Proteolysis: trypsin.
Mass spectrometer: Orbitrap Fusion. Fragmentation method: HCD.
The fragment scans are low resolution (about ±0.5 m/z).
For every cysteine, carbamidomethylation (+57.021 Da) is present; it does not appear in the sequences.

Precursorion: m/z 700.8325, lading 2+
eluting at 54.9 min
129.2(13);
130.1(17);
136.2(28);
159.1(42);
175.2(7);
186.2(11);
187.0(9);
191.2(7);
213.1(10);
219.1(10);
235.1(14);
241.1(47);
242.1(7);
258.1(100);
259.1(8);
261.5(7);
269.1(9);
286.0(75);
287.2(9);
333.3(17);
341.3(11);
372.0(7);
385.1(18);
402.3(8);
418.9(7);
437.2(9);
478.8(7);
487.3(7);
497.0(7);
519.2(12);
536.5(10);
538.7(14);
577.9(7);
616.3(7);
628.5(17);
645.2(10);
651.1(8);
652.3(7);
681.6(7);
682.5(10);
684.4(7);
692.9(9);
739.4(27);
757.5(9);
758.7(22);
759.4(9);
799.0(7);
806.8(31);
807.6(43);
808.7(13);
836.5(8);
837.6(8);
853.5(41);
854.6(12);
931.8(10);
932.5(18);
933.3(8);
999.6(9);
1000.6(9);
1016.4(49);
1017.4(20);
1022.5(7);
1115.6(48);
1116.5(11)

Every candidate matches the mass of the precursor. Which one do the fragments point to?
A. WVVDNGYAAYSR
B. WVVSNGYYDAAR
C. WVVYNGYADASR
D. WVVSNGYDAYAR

Option C. The number of matched b and y ions is 5 for A, 7 for B, 11 for C and 7 for D.

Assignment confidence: 0.99
Matched peaks: 175.2 -> y1 | 333.3 -> y3 | 519.2 -> y5 | 682.5 -> y6 | 739.4 -> y7 | 853.5 -> y8 | 1016.4 -> y9 | 1115.6 -> y10 | 286.0 -> b2 | 385.1 -> b3 | 645.2 -> b5-NH3 | 258.1 -> a2 | 136.2 -> imm(Y) | 854.6 -> y8 M+1 | 1017.4 -> y9 M+1 | 1116.5 -> y10 M+1